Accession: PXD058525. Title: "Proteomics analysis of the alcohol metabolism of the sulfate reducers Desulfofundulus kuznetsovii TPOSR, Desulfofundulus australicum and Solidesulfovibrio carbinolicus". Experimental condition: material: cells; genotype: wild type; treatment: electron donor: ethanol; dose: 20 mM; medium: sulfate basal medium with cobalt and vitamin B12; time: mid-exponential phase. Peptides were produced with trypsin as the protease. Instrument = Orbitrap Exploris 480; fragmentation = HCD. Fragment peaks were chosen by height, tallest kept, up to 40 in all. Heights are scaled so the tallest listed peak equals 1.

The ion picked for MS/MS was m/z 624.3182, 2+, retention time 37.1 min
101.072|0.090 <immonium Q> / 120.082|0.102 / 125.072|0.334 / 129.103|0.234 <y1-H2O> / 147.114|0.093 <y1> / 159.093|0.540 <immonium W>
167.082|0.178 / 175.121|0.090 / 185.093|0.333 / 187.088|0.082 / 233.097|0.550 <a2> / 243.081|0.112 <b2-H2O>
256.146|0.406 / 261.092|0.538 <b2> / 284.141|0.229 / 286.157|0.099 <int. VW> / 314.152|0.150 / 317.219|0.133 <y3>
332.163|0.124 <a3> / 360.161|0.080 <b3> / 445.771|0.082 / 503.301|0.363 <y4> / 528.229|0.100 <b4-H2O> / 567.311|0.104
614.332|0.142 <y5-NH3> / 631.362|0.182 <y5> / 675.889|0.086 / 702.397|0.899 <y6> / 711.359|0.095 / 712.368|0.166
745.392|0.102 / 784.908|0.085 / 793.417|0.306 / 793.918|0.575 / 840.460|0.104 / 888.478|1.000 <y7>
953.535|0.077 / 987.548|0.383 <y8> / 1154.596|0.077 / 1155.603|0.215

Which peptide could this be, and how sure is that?
EMVWAQWGLK
Reliability: 99%
Alternatives: n/a

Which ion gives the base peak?
m/z 888.478 is labelled y7, which refers to the last 7 residues (WAQWGLK), charge 1+.

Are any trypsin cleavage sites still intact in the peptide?
No.

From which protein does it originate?
Heterodisulfide reductase subunit E (C3Y92_17690, A0A4P6HNY6, Solidesulfovibrio carbinolicus), residues 51 to 60.